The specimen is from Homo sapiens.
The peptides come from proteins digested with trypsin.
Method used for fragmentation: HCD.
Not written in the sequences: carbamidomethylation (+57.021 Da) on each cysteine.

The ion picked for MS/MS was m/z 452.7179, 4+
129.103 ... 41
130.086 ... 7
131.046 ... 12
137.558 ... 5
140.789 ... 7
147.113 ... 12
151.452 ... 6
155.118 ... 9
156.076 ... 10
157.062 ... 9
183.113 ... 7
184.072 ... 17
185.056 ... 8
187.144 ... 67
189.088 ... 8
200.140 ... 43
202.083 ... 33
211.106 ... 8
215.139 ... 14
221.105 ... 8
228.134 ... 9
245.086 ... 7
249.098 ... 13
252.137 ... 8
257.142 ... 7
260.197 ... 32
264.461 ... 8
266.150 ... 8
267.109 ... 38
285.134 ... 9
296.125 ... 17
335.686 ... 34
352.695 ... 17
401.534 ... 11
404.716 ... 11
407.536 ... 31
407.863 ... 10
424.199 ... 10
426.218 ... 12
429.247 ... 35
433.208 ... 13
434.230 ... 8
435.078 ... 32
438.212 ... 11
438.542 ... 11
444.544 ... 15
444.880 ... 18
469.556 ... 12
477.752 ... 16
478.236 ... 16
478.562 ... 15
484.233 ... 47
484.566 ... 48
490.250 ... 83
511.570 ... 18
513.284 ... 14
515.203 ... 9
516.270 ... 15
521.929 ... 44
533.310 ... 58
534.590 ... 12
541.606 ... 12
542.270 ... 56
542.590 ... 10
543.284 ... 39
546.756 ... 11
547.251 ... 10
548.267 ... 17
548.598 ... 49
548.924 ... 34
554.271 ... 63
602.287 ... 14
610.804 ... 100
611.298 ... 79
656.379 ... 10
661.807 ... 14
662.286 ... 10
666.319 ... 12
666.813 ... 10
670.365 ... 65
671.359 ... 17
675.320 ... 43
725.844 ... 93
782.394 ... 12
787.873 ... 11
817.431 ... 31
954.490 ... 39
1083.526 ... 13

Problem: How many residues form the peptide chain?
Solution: 14 residues.

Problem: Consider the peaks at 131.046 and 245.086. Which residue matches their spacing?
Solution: Between the peaks lies a gap of 114.040, matching asparagine (N), for which the residue mass is 114.043.

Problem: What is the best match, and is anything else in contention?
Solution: (+43.01)-SNLTEHEHFHTREK
ID confidence: very high, 99%

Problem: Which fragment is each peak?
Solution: y9++ at 610.804, y11++ at 725.844, y5+ at 670.365, y4+ at 533.310, y8++ at 542.270, y11+++ isotope at 484.566, y11+++ at 484.233, y12+++ at 521.929, y10++ at 675.320, y1-H2O+ at 129.103, y7+ at 954.490, y5++ at 335.686, y9+++ at 407.536, y6+ at 817.431, b12+++ at 511.570, y7++ at 477.752, y4-NH3+ at 516.270, y9-NH3++ at 602.287, y8+ at 1083.526, y1+ at 147.113, y10-H2O++ at 666.319, y12++ at 782.394, b1+ at 131.046, y10-NH3++ at 666.813, b2+ at 245.086, y1-NH3+ at 130.086

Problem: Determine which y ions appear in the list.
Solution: y1, y4, y5, y6, y7, y8, y9, y10, y11 and y12.

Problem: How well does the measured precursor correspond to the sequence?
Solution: +1.5 ppm, based on a calculated m/z of 452.7172.

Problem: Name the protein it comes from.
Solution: Zinc finger protein OZF (ZNF146, Q15072), residues 29 to 42.